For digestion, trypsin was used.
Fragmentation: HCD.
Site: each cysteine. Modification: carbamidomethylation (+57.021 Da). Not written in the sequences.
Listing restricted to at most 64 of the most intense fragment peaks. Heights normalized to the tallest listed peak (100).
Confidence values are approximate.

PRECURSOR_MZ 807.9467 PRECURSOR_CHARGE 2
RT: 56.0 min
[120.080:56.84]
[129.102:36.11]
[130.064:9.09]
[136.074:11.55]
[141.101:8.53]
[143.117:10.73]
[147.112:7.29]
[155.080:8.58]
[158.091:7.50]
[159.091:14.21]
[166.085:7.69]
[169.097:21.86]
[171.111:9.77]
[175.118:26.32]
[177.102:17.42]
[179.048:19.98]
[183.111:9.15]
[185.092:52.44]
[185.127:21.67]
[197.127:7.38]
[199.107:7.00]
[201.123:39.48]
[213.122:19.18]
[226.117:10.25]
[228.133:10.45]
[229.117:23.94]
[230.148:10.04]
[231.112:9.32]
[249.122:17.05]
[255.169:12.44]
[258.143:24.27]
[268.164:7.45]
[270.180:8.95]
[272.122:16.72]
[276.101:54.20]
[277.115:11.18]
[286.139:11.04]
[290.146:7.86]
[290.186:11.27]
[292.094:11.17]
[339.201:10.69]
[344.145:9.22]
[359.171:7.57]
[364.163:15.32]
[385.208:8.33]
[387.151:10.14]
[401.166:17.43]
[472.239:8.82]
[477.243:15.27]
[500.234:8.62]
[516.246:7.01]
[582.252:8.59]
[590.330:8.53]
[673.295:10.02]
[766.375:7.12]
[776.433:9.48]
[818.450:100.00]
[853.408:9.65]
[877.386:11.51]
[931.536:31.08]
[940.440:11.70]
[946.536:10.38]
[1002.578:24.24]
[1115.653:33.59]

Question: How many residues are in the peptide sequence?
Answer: Peptide length = 16 residues.

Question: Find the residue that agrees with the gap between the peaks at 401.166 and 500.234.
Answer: For a gap of 99.068, the match is valine (V), with residue mass 99.068.

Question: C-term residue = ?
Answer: Arginine, i.e. R.

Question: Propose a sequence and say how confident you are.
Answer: DLDGVLALPSIAGAFR (prob. 0.99)

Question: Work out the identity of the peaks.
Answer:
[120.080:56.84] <F immonium>
[129.102:36.11] <none>
[130.064:9.09] <none>
[136.074:11.55] <none>
[141.101:8.53] <none>
[143.117:10.73] <none>
[147.112:7.29] <none>
[155.080:8.58] <none>
[158.091:7.50] <y1-NH3>
[159.091:14.21] <none>
[166.085:7.69] <none>
[169.097:21.86] <none>
[171.111:9.77] <none>
[175.118:26.32] <y1>
[177.102:17.42] <none>
[179.048:19.98] <none>
[183.111:9.15] <none>
[185.092:52.44] <none>
[185.127:21.67] <none>
[197.127:7.38] <none>
[199.107:7.00] <none>
[201.123:39.48] <a2>
[213.122:19.18] <none>
[226.117:10.25] <none>
[228.133:10.45] <none>
[229.117:23.94] <b2>
[230.148:10.04] <none>
[231.112:9.32] <none>
[249.122:17.05] <none>
[255.169:12.44] <none>
[258.143:24.27] <none>
[268.164:7.45] <none>
[270.180:8.95] <int GVL>
[272.122:16.72] <int DGV>
[276.101:54.20] <none>
[277.115:11.18] <none>
[286.139:11.04] <int LDG>
[290.146:7.86] <none>
[290.186:11.27] <none>
[292.094:11.17] <none>
[339.201:10.69] <none>
[344.145:9.22] <b3>
[359.171:7.57] <none>
[364.163:15.32] <none>
[385.208:8.33] <int LDGV>
[387.151:10.14] <none>
[401.166:17.43] <b4>
[472.239:8.82] <a5>
[477.243:15.27] <none>
[500.234:8.62] <b5>
[516.246:7.01] <none>
[582.252:8.59] <none>
[590.330:8.53] <none>
[673.295:10.02] <none>
[766.375:7.12] <none>
[776.433:9.48] <none>
[818.450:100.00] <y8>
[853.408:9.65] <none>
[877.386:11.51] <none>
[931.536:31.08] <y9>
[940.440:11.70] <none>
[946.536:10.38] <none>
[1002.578:24.24] <y10>
[1115.653:33.59] <y11>

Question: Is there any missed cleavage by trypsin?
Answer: The peptide contains none.

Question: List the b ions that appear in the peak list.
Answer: b2, b3, b4 and b5.